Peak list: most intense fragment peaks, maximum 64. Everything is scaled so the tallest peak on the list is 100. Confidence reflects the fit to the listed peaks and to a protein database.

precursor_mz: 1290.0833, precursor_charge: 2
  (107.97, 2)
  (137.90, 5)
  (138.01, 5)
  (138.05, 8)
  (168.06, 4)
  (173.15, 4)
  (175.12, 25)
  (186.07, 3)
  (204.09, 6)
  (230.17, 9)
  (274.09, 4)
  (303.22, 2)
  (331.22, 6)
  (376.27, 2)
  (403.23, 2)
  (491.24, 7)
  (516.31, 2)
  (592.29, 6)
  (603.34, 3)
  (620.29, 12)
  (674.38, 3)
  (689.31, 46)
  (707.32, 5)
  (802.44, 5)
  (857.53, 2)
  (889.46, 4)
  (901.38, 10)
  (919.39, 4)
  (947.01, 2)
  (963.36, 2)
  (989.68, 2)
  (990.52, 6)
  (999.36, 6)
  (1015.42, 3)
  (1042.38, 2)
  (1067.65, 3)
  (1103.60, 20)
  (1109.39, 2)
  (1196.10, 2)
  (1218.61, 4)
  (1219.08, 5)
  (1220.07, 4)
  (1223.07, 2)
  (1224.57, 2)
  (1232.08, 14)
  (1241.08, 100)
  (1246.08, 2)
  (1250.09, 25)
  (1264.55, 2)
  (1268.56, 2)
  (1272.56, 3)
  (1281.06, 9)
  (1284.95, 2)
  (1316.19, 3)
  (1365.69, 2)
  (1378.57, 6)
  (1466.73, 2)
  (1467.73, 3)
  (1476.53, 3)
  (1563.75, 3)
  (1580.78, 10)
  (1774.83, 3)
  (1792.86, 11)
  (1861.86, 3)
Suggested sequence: (+229.16)-TC(+57.02)ES(+79.97)PDNTFDLTSGAASLLDR 99%
Molecular formula: C101[13C]4H169N27[15N]O43PS
Monoisotopic mass: 2578.1461 Da
Precursor error: +2.3 ppm
Protein: Ubiquitin carboxyl-terminal hydrolase (usp10, A0A0R4IVE2)
Location: 243-263
Organism: Danio rerio
Residues whose order the peaks leave open: P5-D6, F9-D10, G14-A15, L19-D20
Peak annotations:
| m/z | ion |
|---|---|
| 1241.08 | parent-H3PO4++ |
| 689.31 | b4-H3PO4 |
| 175.12 | y1 |
| 1103.60 | y11 |
| 620.29 | b3 |
| 1792.86 | y17 |
| 901.38 | b6-H3PO4 |
| 1580.78 | y15 |
| 230.17 | cleaved tag |
| 1281.06 | parent-H2O++ |
| 491.24 | b2 |
| 331.22 | b1 |
| 1378.57 | b10-H3PO4 |
| 990.52 | y10 |
| 999.36 | b6 |
| 592.29 | a3 |
| 802.44 | y8 |
| 889.46 | y9 |
| 603.34 | y5 |
| 674.38 | y6 |
| 1476.53 | b10 |
| 1861.86 | y18-H3PO4 |
| 1015.42 | b7-H3PO4 |
| 1563.75 | y15-NH3 |
| 1467.73 | y14 13C |
| 1774.83 | y17-H2O |
| 1466.73 | y14 |
| 403.23 | y3 |
| 303.22 | a1 |
| 1365.69 | y13 |
| 516.31 | y4 |

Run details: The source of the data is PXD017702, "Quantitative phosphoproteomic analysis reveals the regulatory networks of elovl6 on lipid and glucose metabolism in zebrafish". The analysed material came from Danio rerio. The sample: material: liver; extract: IMAC phosphopeptide enrichment; tmt mix: wild type and elovl6 knockout livers. The proteins underwent trypsin digestion. For these measurements the instrument was Q Exactive Plus and fragmentation was done by HCD.